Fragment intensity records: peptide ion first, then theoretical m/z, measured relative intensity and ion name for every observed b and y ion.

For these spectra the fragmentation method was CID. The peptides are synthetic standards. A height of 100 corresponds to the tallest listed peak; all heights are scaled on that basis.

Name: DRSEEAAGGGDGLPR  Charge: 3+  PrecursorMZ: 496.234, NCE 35
m/z 1102.440; relInt 1; annotation b12
m/z 1045.418; relInt 1; annotation b11
m/z 930.391; relInt 2; annotation b10
m/z 873.370; relInt 5; annotation b9
m/z 816.348; relInt 16; annotation b8
m/z 799.406; relInt 3; annotation y9
m/z 759.327; relInt 36; annotation b7
m/z 728.369; relInt 40; annotation y8
m/z 688.290; relInt 17; annotation b6
m/z 686.334; relInt 1; annotation y14²⁺
m/z 671.347; relInt 28; annotation y7
m/z 656.792; relInt 3; annotation b14²⁺
m/z 617.253; relInt 5; annotation b5
m/z 614.326; relInt 35; annotation y6
m/z 608.284; relInt 100; annotation y13²⁺
m/z 608.265; relInt 100; annotation b13²⁺
m/z 564.768; relInt 1; annotation y12²⁺
m/z 557.304; relInt 24; annotation y5
m/z 551.723; relInt 15; annotation b12²⁺
m/z 523.213; relInt 70; annotation b11²⁺
m/z 465.699; relInt 38; annotation b10²⁺
m/z 442.277; relInt 45; annotation y4
m/z 437.188; relInt 60; annotation b9²⁺
m/z 435.725; relInt 4; annotation y10²⁺
m/z 408.678; relInt 53; annotation b8²⁺
m/z 400.206; relInt 27; annotation y9²⁺
m/z 385.256; relInt 12; annotation y3
m/z 380.167; relInt 64; annotation b7²⁺
m/z 364.688; relInt 50; annotation y8²⁺
m/z 359.167; relInt 1; annotation b3
m/z 344.648; relInt 7; annotation b6²⁺
m/z 336.177; relInt 26; annotation y7²⁺
m/z 309.130; relInt 1; annotation b5²⁺
m/z 307.666; relInt 6; annotation y6²⁺
m/z 279.156; relInt 2; annotation y5²⁺
m/z 272.172; relInt 73; annotation y2
m/z 272.135; relInt 73; annotation b2
m/z 244.609; relInt 1; annotation b4²⁺
m/z 193.132; relInt 1; annotation y3²⁺
m/z 180.087; relInt 2; annotation b3²⁺
m/z 175.119; relInt 3; annotation y1

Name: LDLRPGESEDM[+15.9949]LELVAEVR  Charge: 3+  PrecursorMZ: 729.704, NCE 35
m/z 1614.768; relInt 1; annotation b14
m/z 1592.747; relInt 1; annotation y14
m/z 1501.684; relInt 2; annotation b13
m/z 1372.641; relInt 3; annotation b12
m/z 1319.651; relInt 1; annotation y11
m/z 1259.557; relInt 3; annotation b11
m/z 1190.609; relInt 2; annotation y10
m/z 1112.522; relInt 5; annotation b10
m/z 1075.582; relInt 3; annotation y9
m/z 1037.510; relInt 4; annotation y18²⁺
m/z 1006.996; relInt 5; annotation b18²⁺
m/z 997.495; relInt 9; annotation b9
m/z 979.996; relInt 5; annotation y17²⁺
m/z 957.462; relInt 28; annotation b17²⁺
m/z 928.546; relInt 14; annotation y8
m/z 923.454; relInt 4; annotation y16²⁺
m/z 892.940; relInt 35; annotation b16²⁺
m/z 868.452; relInt 4; annotation b8
m/z 857.422; relInt 78; annotation b15²⁺
m/z 845.404; relInt 23; annotation y15²⁺
m/z 815.462; relInt 42; annotation y7
m/z 807.888; relInt 99; annotation b14²⁺
m/z 781.420; relInt 12; annotation b7
m/z 768.367; relInt 2; annotation y13²⁺
m/z 751.346; relInt 84; annotation b13²⁺
m/z 703.845; relInt 19; annotation y12²⁺
m/z 686.824; relInt 100; annotation b12²⁺
m/z 686.420; relInt 100; annotation y6
m/z 660.329; relInt 2; annotation y11²⁺
m/z 652.378; relInt 3; annotation b6
m/z 630.282; relInt 39; annotation b11²⁺
m/z 595.808; relInt 5; annotation y10²⁺
m/z 595.356; relInt 5; annotation b5
m/z 573.336; relInt 62; annotation y5
m/z 556.765; relInt 5; annotation b10²⁺
m/z 538.294; relInt 4; annotation y9²⁺
m/z 499.251; relInt 7; annotation b9²⁺
m/z 498.303; relInt 18; annotation b4
m/z 474.267; relInt 61; annotation y4
m/z 464.777; relInt 1; annotation y8²⁺
m/z 408.235; relInt 1; annotation y7²⁺
m/z 403.230; relInt 19; annotation y3
m/z 391.214; relInt 1; annotation b7²⁺
m/z 343.713; relInt 1; annotation y6²⁺
m/z 342.202; relInt 2; annotation b3
m/z 326.692; relInt 1; annotation b6²⁺
m/z 298.182; relInt 24; annotation b5²⁺
m/z 287.171; relInt 1; annotation y5²⁺
m/z 274.187; relInt 15; annotation y2
m/z 229.118; relInt 2; annotation b2

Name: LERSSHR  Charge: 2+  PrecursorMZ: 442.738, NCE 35
m/z 771.386; relInt 1; annotation y6
m/z 710.358; relInt 100; annotation b6
m/z 642.343; relInt 2; annotation y5
m/z 573.299; relInt 6; annotation b5
m/z 486.267; relInt 26; annotation b4
m/z 486.242; relInt 26; annotation y4
m/z 399.235; relInt 20; annotation b3
m/z 399.210; relInt 20; annotation y3
m/z 386.196; relInt 20; annotation y6²⁺
m/z 355.683; relInt 14; annotation b6²⁺
m/z 321.675; relInt 80; annotation y5²⁺
m/z 312.178; relInt 10; annotation y2
m/z 287.153; relInt 1; annotation b5²⁺
m/z 243.134; relInt 10; annotation b2
m/z 175.119; relInt 61; annotation y1

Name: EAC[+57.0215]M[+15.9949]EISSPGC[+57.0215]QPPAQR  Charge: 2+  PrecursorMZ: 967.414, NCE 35
m/z 1759.708; relInt 2; annotation b16
m/z 1631.650; relInt 2; annotation b15
m/z 1573.710; relInt 1; annotation y14
m/z 1560.613; relInt 1; annotation b14
m/z 1463.560; relInt 1; annotation b13
m/z 1426.674; relInt 2; annotation y13
m/z 1366.507; relInt 28; annotation b12
m/z 1297.632; relInt 7; annotation y12
m/z 1238.449; relInt 6; annotation b11
m/z 1184.548; relInt 42; annotation y11
m/z 1097.516; relInt 32; annotation y10
m/z 1078.418; relInt 1; annotation b10
m/z 1021.396; relInt 1; annotation b9
m/z 1010.484; relInt 100; annotation y9
m/z 924.344; relInt 21; annotation b8
m/z 913.431; relInt 4; annotation y8
m/z 902.892; relInt 1; annotation y16²⁺
m/z 867.374; relInt 6; annotation y15²⁺
m/z 856.409; relInt 3; annotation y7
m/z 837.312; relInt 8; annotation b7
m/z 787.359; relInt 1; annotation y14²⁺
m/z 750.280; relInt 12; annotation b6
m/z 713.841; relInt 1; annotation y13²⁺
m/z 696.379; relInt 13; annotation y6
m/z 649.320; relInt 1; annotation y12²⁺
m/z 637.196; relInt 3; annotation b5
m/z 568.320; relInt 85; annotation y5
m/z 549.261; relInt 1; annotation y10²⁺
m/z 508.153; relInt 3; annotation b4
m/z 505.745; relInt 1; annotation y9²⁺
m/z 471.267; relInt 5; annotation y4
m/z 457.219; relInt 1; annotation y8²⁺
m/z 374.215; relInt 1; annotation y3
m/z 361.118; relInt 1; annotation b3
m/z 303.178; relInt 1; annotation y2

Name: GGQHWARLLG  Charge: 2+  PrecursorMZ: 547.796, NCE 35
m/z 980.542; relInt 1; annotation y8
m/z 906.469; relInt 3; annotation b8
m/z 852.484; relInt 8; annotation y7
m/z 793.385; relInt 3; annotation b7
m/z 715.425; relInt 22; annotation y6
m/z 637.284; relInt 4; annotation b6
m/z 566.247; relInt 9; annotation b5
m/z 529.346; relInt 20; annotation y5
m/z 519.286; relInt 32; annotation y9²⁺
m/z 510.280; relInt 100; annotation b9²⁺
m/z 490.775; relInt 2; annotation y8²⁺
m/z 458.309; relInt 8; annotation y4
m/z 453.738; relInt 52; annotation b8²⁺
m/z 426.746; relInt 22; annotation y7²⁺
m/z 397.196; relInt 13; annotation b7²⁺
m/z 380.168; relInt 7; annotation b4
m/z 358.216; relInt 1; annotation y6²⁺
m/z 319.146; relInt 1; annotation b6²⁺
m/z 302.207; relInt 1; annotation y3
m/z 265.176; relInt 1; annotation y5²⁺
m/z 243.109; relInt 1; annotation b3
m/z 189.123; relInt 1; annotation y2

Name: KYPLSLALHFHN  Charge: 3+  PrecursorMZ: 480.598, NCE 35
m/z 1170.667; relInt 1; annotation b10
m/z 1148.621; relInt 1; annotation y10
m/z 1051.568; relInt 1; annotation y9
m/z 1023.599; relInt 1; annotation b9
m/z 938.484; relInt 6; annotation y8
m/z 886.540; relInt 2; annotation b8
m/z 851.452; relInt 3; annotation y7
m/z 773.456; relInt 7; annotation b7
m/z 738.368; relInt 8; annotation y6
m/z 702.419; relInt 6; annotation b6
m/z 667.331; relInt 11; annotation y5
m/z 656.346; relInt 87; annotation y11²⁺
m/z 654.367; relInt 31; annotation b11²⁺
m/z 589.334; relInt 9; annotation b5
m/z 585.837; relInt 10; annotation b10²⁺
m/z 574.814; relInt 100; annotation y10²⁺
m/z 554.247; relInt 17; annotation y4
m/z 526.288; relInt 6; annotation y9²⁺
m/z 512.303; relInt 7; annotation b9²⁺
m/z 502.302; relInt 1; annotation b4
m/z 469.746; relInt 30; annotation y8²⁺
m/z 443.773; relInt 4; annotation b8²⁺
m/z 426.230; relInt 5; annotation y7²⁺
m/z 417.188; relInt 14; annotation y3
m/z 389.218; relInt 1; annotation b3
m/z 387.231; relInt 4; annotation b7²⁺
m/z 369.688; relInt 4; annotation y6²⁺
m/z 334.169; relInt 6; annotation y5²⁺
m/z 295.171; relInt 2; annotation b5²⁺
m/z 292.166; relInt 9; annotation b2
m/z 277.627; relInt 5; annotation y4²⁺
m/z 270.120; relInt 4; annotation y2
m/z 209.098; relInt 1; annotation y3²⁺
m/z 195.113; relInt 1; annotation b3²⁺